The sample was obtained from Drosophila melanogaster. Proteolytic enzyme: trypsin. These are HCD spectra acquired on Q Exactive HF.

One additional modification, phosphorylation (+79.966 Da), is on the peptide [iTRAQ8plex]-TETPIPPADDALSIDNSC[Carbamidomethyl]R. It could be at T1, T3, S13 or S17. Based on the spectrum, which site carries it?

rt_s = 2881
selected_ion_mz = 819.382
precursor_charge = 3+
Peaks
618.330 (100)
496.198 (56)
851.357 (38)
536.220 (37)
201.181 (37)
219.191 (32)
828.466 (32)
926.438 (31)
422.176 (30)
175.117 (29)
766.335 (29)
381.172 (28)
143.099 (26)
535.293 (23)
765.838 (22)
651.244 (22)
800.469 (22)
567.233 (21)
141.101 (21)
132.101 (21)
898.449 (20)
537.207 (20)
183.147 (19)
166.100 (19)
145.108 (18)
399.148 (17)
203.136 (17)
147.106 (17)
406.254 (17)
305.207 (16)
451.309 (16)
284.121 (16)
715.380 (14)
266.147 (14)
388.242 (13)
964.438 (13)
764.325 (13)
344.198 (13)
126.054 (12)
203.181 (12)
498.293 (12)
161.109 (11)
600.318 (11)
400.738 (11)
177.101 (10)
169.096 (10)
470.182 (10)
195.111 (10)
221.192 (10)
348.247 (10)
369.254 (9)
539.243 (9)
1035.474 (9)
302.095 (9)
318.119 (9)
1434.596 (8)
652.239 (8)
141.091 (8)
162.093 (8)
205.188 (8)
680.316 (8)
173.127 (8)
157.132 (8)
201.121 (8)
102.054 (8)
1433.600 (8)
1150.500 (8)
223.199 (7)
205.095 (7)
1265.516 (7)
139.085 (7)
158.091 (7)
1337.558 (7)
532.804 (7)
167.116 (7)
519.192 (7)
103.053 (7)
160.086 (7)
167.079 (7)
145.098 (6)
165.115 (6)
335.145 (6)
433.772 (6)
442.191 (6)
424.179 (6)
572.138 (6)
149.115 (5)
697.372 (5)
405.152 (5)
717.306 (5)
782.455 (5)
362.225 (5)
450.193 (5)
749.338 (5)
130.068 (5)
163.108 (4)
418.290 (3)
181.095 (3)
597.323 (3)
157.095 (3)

T3, not T1, is consistent with b(1) at 406.254 and b(2) at 535.293. Ion(s) y(14)++ at 765.838, y(7) at 851.357 and b(5) at 926.438: match for T3, no match for S13. Fits T3, not S17: y(4) at 536.220, y(7) at 851.357 and b(5) at 926.438. Site = T3; peptide = [iTRAQ8plex]-TET[Phospho]PIPPADDALSIDNSC[Carbamidomethyl]R.

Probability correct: 99%
Identified fragments: 102.054 [immonium E]; 158.091 [y(1)-NH3]; 175.117 [y(1)]; 266.147 [int. PPA]; 284.121 [int. PAD]; 302.095 [int. ADD]; 305.207 [whole tag]; 318.119 [y(2)-NH3]; 335.145 [y(2)]; 381.172 [int. PPAD]; 399.148 [int. PADD]; 405.152 [y(3)-NH3]; 406.254 [b(1)]; 422.176 [y(3)]; 470.182 [int. PADDA]; 496.198 [int. PPADD]; 519.192 [y(4)-NH3]; 535.293 [b(2)]; 536.220 [y(4)]; 567.233 [y(10)-NH3++]; 618.330 [b(3)-H3PO4]; 651.244 [y(5)]; 715.380 [b(4)-H3PO4]; 717.306 [y(13)++]; 764.325 [y(6)]; 765.838 [y(14)++]; 766.335 [y(14)++ 13C]; 828.466 [b(5)-H3PO4]; 851.357 [y(7)]; 898.449 [a(5)]; 926.438 [b(5)]; 964.438 [y(8)]; 1035.474 [y(9)]; 1150.500 [y(10)]; 1265.516 [y(11)]; 1433.600 [y(13)]; 1434.596 [y(13) 13C]